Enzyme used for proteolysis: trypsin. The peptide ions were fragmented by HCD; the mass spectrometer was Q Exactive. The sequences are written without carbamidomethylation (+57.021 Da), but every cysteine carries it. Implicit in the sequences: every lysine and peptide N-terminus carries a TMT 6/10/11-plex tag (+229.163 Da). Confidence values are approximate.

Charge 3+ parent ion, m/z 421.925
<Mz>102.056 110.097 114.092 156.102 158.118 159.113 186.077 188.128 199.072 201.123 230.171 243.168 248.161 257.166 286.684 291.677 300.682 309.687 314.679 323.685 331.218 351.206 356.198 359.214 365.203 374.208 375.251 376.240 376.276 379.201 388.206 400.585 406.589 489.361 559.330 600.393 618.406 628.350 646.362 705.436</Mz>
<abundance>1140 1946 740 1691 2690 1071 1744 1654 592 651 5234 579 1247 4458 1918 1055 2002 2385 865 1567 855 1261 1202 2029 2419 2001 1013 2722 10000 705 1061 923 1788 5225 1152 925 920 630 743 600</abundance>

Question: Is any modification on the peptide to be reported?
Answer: No, there is none to report.

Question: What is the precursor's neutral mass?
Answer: First m/z − 1.00728, then × 3: 1262.753 Da.

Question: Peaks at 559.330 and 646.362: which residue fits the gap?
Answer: The spacing comes out at 87.032. That corresponds to serine (S), residue mass 87.032.

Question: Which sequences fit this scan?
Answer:
#1 LSESELK [95%]

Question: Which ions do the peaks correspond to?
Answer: 102.056 [imm E] | 230.171 [intact tag] | 376.276 [y1] | 489.361 [y2] | 559.330 [b3] | 600.393 [y3-H2O] | 618.406 [y3] | 628.350 [b4-H2O] | 646.362 [b4] | 705.436 [y4]

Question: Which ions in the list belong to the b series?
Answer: b3 and b4.

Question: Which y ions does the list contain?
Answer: y1, y2, y3 and y4.